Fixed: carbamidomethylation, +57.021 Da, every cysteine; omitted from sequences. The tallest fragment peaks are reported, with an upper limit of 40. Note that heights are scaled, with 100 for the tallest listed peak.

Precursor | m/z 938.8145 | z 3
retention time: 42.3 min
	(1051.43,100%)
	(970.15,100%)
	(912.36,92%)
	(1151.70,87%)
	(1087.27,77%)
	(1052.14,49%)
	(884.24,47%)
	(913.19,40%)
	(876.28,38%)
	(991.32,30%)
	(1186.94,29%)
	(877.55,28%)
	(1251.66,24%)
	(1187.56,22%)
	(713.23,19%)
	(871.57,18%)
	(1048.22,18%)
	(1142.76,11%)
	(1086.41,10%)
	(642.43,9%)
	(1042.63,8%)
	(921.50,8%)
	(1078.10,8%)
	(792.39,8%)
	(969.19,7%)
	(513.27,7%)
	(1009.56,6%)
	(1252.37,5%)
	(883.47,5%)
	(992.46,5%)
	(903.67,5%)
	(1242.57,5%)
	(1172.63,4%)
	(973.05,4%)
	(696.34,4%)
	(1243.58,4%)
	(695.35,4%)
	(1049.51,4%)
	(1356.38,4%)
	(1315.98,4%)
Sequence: ALQEAEAYDGPSLIIAYAPCINHGIK, very strong
PTMs: only the fixed ones | Elemental formula: C126H196N32O39S | Error: +5.6 ppm | Share of listed intensity explained: 77% | Bonds covered: 11 of 25 | Protein match: Pyruvate:ferredoxin oxidoreductase (nifJ, A0A1F2PLS7) | Precursor neutral mass: 2813.422 Da | Stretches of unproven order: A1-L2, P11-S12, L13-Y17, A18-K26
Peak identities: y19++ = 1051.43; y18++ = 970.15; y17++ = 912.36; y21++ = 1151.70; y20++ = 1087.27; y16++ = 884.24; b8 = 876.28; b9 = 991.32; y22++ = 1186.94; y24+++ = 877.55; y23++ = 1251.66; b7 = 713.23; b10 = 1048.22; y21-H2O++ = 1142.76; y19-H2O++ = 1042.63; y20-H2O++ = 1078.10; y14++ = 792.39; b5 = 513.27; y9 = 1009.56; y23-H2O++ = 1242.57

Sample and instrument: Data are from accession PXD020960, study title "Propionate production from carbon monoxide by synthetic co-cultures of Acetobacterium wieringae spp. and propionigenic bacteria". The study's record names Acetobacterium wieringae and Anaerotignum neopropionicum DSM 3847. Sample conditions: strain: Acetobacterium wieringae strain JM + Anaerotignum neopropionicum DSM 3847; material: cell pellet; treatment: carbon monoxide with 20 mM acetate; medium: basal medium with 1 mM formate, 0.1 g/L yeast extract, 20 mM acetate, CO/N2/CO2 (50:30:20) headspace; time: day 4; extract: SDS lysate, in-gel trypsin digest; fraction: gel slice 1. The peptides come from proteins digested with trypsin. Measured on LTQ Orbitrap (CID). Expect fragment mass errors of up to 0.5 m/z.